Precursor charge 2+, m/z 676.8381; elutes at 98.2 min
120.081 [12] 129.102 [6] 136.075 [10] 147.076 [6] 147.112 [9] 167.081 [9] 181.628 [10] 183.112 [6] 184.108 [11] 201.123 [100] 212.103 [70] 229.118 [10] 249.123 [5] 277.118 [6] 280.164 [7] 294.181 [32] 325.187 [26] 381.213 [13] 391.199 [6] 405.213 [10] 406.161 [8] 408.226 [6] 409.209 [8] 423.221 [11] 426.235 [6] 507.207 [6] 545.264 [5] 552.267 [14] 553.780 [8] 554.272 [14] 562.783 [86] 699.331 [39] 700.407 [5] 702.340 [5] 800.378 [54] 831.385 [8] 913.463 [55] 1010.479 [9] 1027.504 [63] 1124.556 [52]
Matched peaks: y1 +K at 147.112, y2 +F at 294.181, y3 +E at 423.221, y4 +E at 552.267, y5 +F at 699.331, y6 +T at 800.378, y7 +L at 913.463, y8 +N at 1027.504, y9 +P at 1124.556, y9++ at 562.783, b2 +DI at 229.118, y1-H2O at 129.102, y3-H2O at 405.213, y8-NH3 at 1010.479, y9-H2O++ at 553.780, y9-NH3++ at 554.272, a2 at 201.123, int. PN-CO at 184.108, int. PN at 212.103, int. TF at 249.123, int. FE at 277.118, int. IPN at 325.187, int. FEE at 406.161, int. PNLT at 426.235, int. TFEE at 507.207, int. PNLTFE at 702.340, imm(F) at 120.081
Putative peptide: DIPNLTFEEFK (prob. 99%)
Chemical formula: C63H93N13O20 | Calculated monoisotopic mass: 1351.6660 Da | Precursor mass error: -3.2 ppm | Residues whose order the peaks leave open: D1-I2

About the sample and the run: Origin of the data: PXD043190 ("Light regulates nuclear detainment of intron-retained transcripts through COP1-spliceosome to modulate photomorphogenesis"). Sample origin: Arabidopsis thaliana. Sample conditions: genotype: DCS2 overexpression (YFP tag); treatment: immunoprecipitation bait DCS2 (YFP tag). Digest: trypsin. Recorded with HCD fragmentation (instrument: Orbitrap Fusion).